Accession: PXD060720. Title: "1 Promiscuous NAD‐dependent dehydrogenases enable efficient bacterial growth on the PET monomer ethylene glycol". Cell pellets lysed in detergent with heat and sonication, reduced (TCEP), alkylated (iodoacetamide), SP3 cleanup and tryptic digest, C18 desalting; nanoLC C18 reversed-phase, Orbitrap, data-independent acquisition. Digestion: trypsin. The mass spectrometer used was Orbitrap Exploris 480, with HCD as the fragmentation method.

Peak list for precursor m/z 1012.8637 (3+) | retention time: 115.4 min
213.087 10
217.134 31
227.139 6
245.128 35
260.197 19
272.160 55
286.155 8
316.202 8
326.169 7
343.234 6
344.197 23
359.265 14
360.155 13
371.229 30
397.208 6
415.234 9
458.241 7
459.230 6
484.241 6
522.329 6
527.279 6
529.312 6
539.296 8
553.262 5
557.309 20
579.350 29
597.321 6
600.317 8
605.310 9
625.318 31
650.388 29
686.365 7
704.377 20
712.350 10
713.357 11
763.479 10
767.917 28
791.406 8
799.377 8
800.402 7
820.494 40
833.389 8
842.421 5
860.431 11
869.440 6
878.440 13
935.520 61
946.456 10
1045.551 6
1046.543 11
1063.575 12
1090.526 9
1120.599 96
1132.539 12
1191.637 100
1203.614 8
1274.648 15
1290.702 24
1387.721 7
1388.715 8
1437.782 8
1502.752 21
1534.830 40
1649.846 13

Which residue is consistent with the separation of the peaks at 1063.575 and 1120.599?
The step is 57.024; glycine (G) has residue mass 57.021 and matches it.

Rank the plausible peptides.
TAVVWFSSPDLALDPFVAGQN(deam)GIAGYVLK (confident, 99%)

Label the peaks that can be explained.
m/z 1191.64: y12
m/z 1120.60: y11
m/z 935.52: y9
m/z 272.16: b3
m/z 1534.83: y15
m/z 820.49: y8
m/z 245.13: int(PF)
m/z 217.13: int(PF-CO)
m/z 625.32: int(PDLALD)
m/z 371.23: b4
m/z 579.35: y5
m/z 650.39: y6
m/z 767.92: y15^2
m/z 1290.70: y13
m/z 344.20: int(PFV)
m/z 1502.75: b14
m/z 704.38: b6
m/z 557.31: b5
m/z 260.20: y2
m/z 1274.65: b12
m/z 359.27: y3
m/z 1649.85: y16
m/z 360.16: int(DPF)
m/z 878.44: b8
m/z 1063.58: y10
m/z 1046.54: y10-NH3
m/z 860.43: b8-H2O
m/z 213.09: int(PD)
m/z 415.23: int(PFVA)
m/z 1090.53: b10
m/z 286.16: int(VW)
m/z 1203.61: b11
m/z 1388.72: b13 13C
m/z 539.30: b5-H2O
m/z 1437.78: y14
m/z 791.41: b7
m/z 600.32: int(PFVAGQ)
m/z 686.37: b6-H2O
m/z 1387.72: b13
m/z 326.17: int(PDL)
m/z 343.23: a4
m/z 397.21: int(PDLA)
m/z 529.31: a5
m/z 522.33: y4

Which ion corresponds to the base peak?
m/z 1191.637 is assigned as y12, that is, the last 12 residues (AGQNGIAGYVLK), charge 1+.

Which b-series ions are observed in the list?
b3, b4, b5, b6, b7, b8, b10, b11, b12, b13 and b14.

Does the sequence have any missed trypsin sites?
It has none.

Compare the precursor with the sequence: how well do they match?
The calculated value is m/z 1012.8621, and the resulting error is +1.6 ppm.